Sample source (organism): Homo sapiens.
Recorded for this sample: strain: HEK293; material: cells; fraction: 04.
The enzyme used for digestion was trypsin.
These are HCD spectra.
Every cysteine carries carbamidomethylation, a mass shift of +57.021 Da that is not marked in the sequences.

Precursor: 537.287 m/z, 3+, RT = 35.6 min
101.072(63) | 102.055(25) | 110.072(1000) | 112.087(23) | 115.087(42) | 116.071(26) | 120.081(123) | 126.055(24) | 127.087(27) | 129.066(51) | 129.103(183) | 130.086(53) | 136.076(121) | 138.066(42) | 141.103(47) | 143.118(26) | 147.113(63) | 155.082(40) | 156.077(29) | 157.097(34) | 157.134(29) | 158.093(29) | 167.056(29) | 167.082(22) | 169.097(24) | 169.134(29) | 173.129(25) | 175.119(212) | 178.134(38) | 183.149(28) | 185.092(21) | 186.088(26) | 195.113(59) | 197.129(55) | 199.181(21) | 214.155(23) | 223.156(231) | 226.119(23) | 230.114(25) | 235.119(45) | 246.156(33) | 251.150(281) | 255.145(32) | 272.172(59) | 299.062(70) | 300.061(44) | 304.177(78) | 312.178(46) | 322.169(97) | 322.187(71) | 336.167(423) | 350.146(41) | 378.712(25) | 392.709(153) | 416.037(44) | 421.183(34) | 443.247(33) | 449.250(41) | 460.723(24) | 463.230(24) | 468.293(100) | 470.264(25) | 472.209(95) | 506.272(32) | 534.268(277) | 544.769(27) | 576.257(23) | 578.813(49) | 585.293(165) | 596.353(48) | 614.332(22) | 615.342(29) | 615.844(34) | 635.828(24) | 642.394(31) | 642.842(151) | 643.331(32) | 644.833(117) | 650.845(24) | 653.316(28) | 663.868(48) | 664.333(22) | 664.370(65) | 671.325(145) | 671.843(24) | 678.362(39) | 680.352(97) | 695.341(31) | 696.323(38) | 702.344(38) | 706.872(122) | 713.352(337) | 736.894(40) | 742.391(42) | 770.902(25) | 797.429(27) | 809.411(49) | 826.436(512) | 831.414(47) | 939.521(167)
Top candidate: HLAPDHLLQICHR
Confidence in the match: 99%
Competing matches: none found
Calculated monoisotopic mass: 1608.8307 Da; Explained intensity: 63%; Source protein: PH-interacting protein (PHIP, Q8WWQ0); Residues: 69-81; Protein's organism: Homo sapiens; Neutral mass: 1608.839 Da; Order taken from the database: P4-D5
Fragment ions: {"Imm-Q": 101.072, "Imm-H": 110.072, "Imm-R-NH3": 112.087, "int AP-CO": 141.103, "y1-NH3": 158.093, "int AP": 169.097, "y1": 175.119, "a2": 223.156, "b2": 251.150, "b3-H2O": 304.177, "y2": 312.178, "b3": 322.187, "b6^2": 336.167, "int PDH": 350.146, "b7^2": 392.709, "int APDH": 421.183, "b8^2": 449.250, "int PDHL": 463.230, "y7^2": 470.264, "y3": 472.209, "a5": 506.272, "b5": 534.268, "y4": 585.293, "y10-H2O^2": 635.828, "a6": 643.331, "y10^2": 644.833, "b6-H2O": 653.316, "b6": 671.325, "y11-NH3^2": 671.843, "y11^2": 680.352, "y5-NH3": 696.323, "y5": 713.352, "y12^2": 736.894, "y6-NH3": 809.411, "y6": 826.436, "y7": 939.521}